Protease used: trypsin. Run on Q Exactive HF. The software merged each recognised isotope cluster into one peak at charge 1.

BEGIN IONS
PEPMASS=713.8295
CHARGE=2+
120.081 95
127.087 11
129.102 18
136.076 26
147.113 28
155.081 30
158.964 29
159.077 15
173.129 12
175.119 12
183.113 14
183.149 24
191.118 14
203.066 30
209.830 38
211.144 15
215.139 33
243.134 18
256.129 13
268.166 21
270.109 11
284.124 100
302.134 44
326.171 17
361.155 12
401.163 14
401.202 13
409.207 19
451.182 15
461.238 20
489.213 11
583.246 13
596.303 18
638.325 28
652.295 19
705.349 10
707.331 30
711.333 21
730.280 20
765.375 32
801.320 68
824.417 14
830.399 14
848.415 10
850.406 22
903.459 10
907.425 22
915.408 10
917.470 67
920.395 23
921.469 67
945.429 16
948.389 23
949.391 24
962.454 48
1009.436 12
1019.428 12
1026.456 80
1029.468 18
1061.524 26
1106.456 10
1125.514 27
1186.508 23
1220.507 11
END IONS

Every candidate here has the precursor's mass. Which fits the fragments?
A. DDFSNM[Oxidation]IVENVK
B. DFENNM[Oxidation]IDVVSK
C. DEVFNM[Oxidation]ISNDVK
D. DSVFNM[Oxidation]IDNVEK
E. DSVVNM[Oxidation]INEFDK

E, DSVVNM[Oxidation]INEFDK.

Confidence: secure, 99%
Peak labels: 284.124 -> b3-H2O, 120.081 -> immonium F, 1026.456 -> y8, 962.454 -> y8-CH4SO, 302.134 -> b3, 765.375 -> y6, 203.066 -> b2, 147.113 -> y1, 1125.514 -> y9, 1061.524 -> y9-CH4SO, 652.295 -> y5, 409.207 -> y3, 129.102 -> y1-H2O, 401.202 -> b4, 1009.436 -> y8-NH3, 361.155 -> int. VNM[Oxidation], 489.213 -> int. NM[Oxidation]IN, 848.415 -> y7-CH4SO